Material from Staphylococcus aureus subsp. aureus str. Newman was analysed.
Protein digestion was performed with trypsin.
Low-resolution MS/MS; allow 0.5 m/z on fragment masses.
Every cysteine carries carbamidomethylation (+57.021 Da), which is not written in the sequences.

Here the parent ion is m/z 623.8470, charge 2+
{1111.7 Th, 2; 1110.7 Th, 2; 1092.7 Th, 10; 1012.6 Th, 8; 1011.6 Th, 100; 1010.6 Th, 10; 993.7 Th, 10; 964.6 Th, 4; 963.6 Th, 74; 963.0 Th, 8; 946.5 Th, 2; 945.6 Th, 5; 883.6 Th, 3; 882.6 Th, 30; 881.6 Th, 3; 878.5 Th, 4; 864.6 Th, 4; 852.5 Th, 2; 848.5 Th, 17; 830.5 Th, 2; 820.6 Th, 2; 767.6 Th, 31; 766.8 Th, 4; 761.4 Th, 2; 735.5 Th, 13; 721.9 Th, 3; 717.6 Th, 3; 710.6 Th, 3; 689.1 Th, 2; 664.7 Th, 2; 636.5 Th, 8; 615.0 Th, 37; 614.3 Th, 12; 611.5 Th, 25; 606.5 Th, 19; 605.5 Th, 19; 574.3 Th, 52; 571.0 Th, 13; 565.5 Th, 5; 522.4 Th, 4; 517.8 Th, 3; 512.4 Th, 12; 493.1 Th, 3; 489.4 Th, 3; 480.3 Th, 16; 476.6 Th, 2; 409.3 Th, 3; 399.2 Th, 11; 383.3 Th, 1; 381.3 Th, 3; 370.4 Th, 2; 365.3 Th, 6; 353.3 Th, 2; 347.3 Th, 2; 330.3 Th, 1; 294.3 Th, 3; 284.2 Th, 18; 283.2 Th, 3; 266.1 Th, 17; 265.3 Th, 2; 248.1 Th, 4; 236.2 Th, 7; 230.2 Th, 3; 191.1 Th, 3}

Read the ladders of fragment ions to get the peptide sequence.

Precursor: m/z 623.8470; charge: 2+; neutral mass: 1245.679 Da.

y ions, from the C-terminus, starting at water plus a proton (19.018):
y2 284.2: +265.2 = perhaps H + K/Q (order unknown)
y3 399.2: +115.0 = D
y4 512.4: +113.2 = L/I
y5 611.5: +99.1 = V
y6 710.6: +99.1 = V
y7 767.6: +57.0 = G
y8 882.6: +115.0 = D
y9 1011.6: +129.0 = E
Intact peptide (MH+) less the final y ion: 235.1 = a stretch that the mass alone does not identify

b ladder as read from the N-terminus, with a proton (1.007) as the base:
b? 236.2: +235.2 = a stretch that the mass alone does not identify
b? 365.3: +129.1 = E
b? 480.3: +115.0 = D
b? 636.5: +156.2 = perhaps R, or G + V (order unknown)
b? 735.5: +99.0 = V
b? 848.5: +113.0 = L/I
b? 963.6: +115.1 = D
b? 1092.7: +129.1 = E
Taking water and the last b ion from MH+ leaves 136.0 = a stretch that the mass alone does not identify

Reading, N- to C-terminus: <gap 235.2>EDGVVLDE<gap 136.0> (unresolved stretches are given as masses). L stands for leucine or isoleucine, which have the same mass.

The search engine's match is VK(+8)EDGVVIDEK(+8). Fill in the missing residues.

VK(+8) accounts for the 235.2 gap (calc. 235.178).
K(+8) accounts for the 136.0 gap (calc. 136.109).
Peptide mass: 1245.679 Da (calculated).

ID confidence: secure, 99%
Fragment ions: 236.2 b2 | 266.1 y2-H2O | 284.2 y2 | 347.3 b3-H2O | 365.3 b3 | 381.3 y3-H2O | 399.2 y3 | 480.3 b4 | 512.4 y4 | 574.3 y10(2+) | 611.5 y5 | 615.0 parent-H2O(2+) | 636.5 b6 | 710.6 y6 | 717.6 b7-H2O | 735.5 b7 | 767.6 y7 | 848.5 b8 | 864.6 y8-H2O | 882.6 y8 | 883.6 y8 13C | 945.6 b9-H2O | 963.6 b9 | 964.6 b9 13C | 993.7 y9-H2O | 1011.6 y9 | 1012.6 y9 13C | 1092.7 b10